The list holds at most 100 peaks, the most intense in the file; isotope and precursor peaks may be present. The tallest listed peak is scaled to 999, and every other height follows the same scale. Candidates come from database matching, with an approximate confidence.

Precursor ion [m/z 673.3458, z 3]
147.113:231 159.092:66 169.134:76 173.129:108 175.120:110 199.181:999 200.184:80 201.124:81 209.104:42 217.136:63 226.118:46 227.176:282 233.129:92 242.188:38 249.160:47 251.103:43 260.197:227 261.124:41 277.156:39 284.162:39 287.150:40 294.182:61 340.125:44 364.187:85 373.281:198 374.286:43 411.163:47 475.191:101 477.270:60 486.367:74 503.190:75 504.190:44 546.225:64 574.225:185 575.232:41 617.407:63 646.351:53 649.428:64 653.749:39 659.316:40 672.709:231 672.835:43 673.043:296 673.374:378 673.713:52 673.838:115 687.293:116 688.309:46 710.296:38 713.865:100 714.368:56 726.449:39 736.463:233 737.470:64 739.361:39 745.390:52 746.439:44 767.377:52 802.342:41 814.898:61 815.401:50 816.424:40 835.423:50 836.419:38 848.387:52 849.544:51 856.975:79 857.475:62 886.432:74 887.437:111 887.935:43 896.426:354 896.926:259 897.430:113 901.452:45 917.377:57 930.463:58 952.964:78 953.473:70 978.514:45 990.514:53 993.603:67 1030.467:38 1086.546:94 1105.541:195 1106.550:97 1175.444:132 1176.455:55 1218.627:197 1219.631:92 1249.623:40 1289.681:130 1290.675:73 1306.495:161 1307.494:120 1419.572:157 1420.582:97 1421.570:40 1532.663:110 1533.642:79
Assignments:
* 147.113 = y1
* 199.181 = a2
* 200.184 = a2 iso1
* 209.104 = internal-HA
* 227.176 = b2
* 242.188 = y2-H2O
* 249.160 = internal-IY-CO
* 251.103 = internal-YS
* 260.197 = y2
* 277.156 = internal-IY
* 340.125 = internal-SDH
* 364.187 = internal-IYS
* 373.281 = y3
* 374.286 = y3 iso1
* 411.163 = internal-SDHA
* 477.270 = b4
* 486.367 = y4
* 503.190 = internal-YSDH
* 504.190 = internal-YSDH iso1
* 617.407 = y5
* 713.865 = y12++
* 714.368 = y12++ iso1
* 746.439 = y6
* 814.898 = y14++
* 815.401 = y14++ iso1
* 896.426 = y15++
* 896.926 = y15++ iso1
* 897.430 = y15++ iso2
* 952.964 = y16++
* 953.473 = y16++ iso1
* 990.514 = y8
* 1105.541 = y9
* 1106.550 = y9 iso1
* 1218.627 = y10
* 1219.631 = y10 iso1
* 1289.681 = y11
* 1290.675 = y11 iso1
* 1532.663 = b13
Rank 1: IIYSDHAIDDEEMILIK
Estimated confidence: secure, 99%
Not ruled out: -
PTMs: none
Monoisotopic mass: 2017.0078 Da
Mass error: +3.8 ppm
Bonds covered: 15 of 16
Order not fixed by the main ion series: D10-E11

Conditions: The sample was sourced from Maribacter sp. MAR_2009_72. Sample conditions: strain: MAR_2009_72 (DSM 29384); material: cells; medium: HaHa_100V with 0.3 g/L casamino acids; treatment: galactose; dose: 2 g/L; time: harvest at OD600 0.25. Proteins were cut into peptides with trypsin. Acquisition: HCD on Q Exactive HF.